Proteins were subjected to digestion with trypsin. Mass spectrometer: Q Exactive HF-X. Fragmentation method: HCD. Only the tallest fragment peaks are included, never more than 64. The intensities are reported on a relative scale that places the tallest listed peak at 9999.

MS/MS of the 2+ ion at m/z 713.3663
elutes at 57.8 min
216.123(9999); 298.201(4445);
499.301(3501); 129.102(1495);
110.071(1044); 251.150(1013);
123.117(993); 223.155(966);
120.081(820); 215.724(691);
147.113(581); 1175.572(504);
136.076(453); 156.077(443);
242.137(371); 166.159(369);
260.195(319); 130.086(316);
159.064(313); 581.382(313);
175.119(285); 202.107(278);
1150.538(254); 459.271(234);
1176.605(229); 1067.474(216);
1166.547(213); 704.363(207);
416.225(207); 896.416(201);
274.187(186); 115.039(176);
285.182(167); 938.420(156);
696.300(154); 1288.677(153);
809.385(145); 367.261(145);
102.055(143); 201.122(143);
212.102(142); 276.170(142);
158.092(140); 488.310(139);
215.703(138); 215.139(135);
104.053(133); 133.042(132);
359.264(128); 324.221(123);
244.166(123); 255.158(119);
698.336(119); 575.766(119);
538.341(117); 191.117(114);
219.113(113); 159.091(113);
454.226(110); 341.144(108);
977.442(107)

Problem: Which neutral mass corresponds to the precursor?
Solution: Neutral mass = 2 × (m/z − 1.00728) = 1424.718 Da.

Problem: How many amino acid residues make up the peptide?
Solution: Residue count: 12.

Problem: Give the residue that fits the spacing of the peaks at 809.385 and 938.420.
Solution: Measured gap 129.035 versus residue mass 129.043: a match to glutamate (E).

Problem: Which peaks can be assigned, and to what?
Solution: 147.113 y1, 260.195 y2, 359.264 y3, 488.310 y4, 1175.572 y10, 1288.677 y11, 251.150 b2, 696.300 b6, 809.385 b7, 938.420 b8, 1067.474 b9, 1166.547 b10, 129.102 y1-H2O, 130.086 y1-NH3, 223.155 a2, 704.363 p-H2O²⁺, 102.055 imm E, 110.071 imm H

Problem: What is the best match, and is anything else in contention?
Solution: HLTDDNLEEVLK - 0.99

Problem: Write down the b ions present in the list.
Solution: b2, b6, b7, b8, b9 and b10.